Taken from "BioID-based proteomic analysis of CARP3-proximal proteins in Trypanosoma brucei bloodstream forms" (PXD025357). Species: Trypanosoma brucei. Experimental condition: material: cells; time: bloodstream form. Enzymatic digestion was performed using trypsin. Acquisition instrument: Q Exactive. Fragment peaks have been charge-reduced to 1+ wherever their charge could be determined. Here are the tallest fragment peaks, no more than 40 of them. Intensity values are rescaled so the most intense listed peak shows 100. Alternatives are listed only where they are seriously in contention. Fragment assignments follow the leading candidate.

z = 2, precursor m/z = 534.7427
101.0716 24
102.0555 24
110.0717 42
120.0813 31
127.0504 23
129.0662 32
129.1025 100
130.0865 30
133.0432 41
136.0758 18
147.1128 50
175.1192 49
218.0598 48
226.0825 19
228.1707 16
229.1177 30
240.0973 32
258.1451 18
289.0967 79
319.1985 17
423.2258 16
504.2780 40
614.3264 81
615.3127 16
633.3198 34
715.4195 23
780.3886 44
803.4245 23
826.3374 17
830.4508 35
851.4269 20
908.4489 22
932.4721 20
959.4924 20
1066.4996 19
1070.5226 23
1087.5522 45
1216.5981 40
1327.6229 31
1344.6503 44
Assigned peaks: y1 +K 147.1128, y3 +TA 319.1985, y5 +GQ 504.2780, y6 +E 633.3198, y7 +F 780.3886, y8 +A 851.4269, y9 +G 908.4489, b2 +C(+57.02)G 218.0598, b3 +A 289.0967, y1-18 129.1025, y1-17 130.0865, y6-18 615.3127, a1 133.0432, imm. Q 101.0716, imm. E 102.0555, imm. F 120.0813
Assignment: C(+57.02)GAFEGQTAK
Est. probability: 99%
Modifications: carbamidomethylation on C1; Formula: C44H69N13O16S; Calculated mass: 1067.4706 Da; Error: +0.2 ppm; Share of listed intensity explained: 46%; Backbone bonds with an ion: 7 of 9; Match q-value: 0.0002; Protein match: C2 domain-containing protein (Tb07.28B13.500, Q57WH0); Position in protein: 154-163; Protein's organism: Trypanosoma brucei; Observed mass: 1067.471 Da